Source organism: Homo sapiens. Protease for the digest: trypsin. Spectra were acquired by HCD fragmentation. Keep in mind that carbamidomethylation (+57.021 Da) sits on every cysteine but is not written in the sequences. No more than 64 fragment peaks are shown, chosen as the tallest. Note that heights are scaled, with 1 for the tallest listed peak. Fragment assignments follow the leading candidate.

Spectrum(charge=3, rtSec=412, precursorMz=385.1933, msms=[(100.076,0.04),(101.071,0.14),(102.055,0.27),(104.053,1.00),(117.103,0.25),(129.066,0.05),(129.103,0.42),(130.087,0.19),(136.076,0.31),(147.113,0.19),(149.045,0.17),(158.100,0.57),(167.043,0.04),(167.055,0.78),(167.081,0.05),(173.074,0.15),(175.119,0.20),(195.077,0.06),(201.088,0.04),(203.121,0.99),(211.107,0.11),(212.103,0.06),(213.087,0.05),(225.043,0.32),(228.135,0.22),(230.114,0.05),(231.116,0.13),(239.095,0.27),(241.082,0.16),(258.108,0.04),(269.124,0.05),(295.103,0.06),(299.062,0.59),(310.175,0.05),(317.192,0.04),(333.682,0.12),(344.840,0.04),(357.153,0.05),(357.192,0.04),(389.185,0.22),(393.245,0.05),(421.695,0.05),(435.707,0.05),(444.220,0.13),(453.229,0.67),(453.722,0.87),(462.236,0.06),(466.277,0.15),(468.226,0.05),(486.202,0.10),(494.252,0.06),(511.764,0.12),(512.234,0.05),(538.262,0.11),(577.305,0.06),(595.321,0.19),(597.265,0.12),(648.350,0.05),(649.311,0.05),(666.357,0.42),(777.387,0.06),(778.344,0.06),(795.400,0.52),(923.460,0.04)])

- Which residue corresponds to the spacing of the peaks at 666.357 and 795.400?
  Peak-to-peak difference 129.043; matches glutamate (E), residue mass 129.043.

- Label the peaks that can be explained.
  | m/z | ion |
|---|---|
| 101.071 | immonium Q |
| 102.055 | immonium E |
| 104.053 | immonium M |
| 129.103 | y1-H2O |
| 130.087 | y1-NH3 |
| 136.076 | immonium Y |
| 147.113 | y1 |
| 201.088 | int EA |
| 203.121 | a2 |
| 228.135 | int VQ |
| 230.114 | int QE-CO |
| 231.116 | b2 |
| 258.108 | int QE |
| 310.175 | y2 |
| 333.682 | y5++ |
| 453.229 | y7-H2O++ |
| 453.722 | y7-NH3++ |
| 462.236 | y7++ |
| 466.277 | y3 |
| 511.764 | y8++ |
| 577.305 | y4-H2O |
| 595.321 | y4 |
| 648.350 | y5-H2O |
| 666.357 | y5 |
| 777.387 | y6-H2O |
| 795.400 | y6 |
| 923.460 | y7 |

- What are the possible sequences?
  MVQEAERYK
How sure: 0.99

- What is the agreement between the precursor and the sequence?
  With a calculated m/z of 385.1939, the error comes to -1.4 ppm.

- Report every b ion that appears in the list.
  b2.

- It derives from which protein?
  Heat shock-related 70 kDa protein 2 (HSPA2, P54652), residues 521 to 529.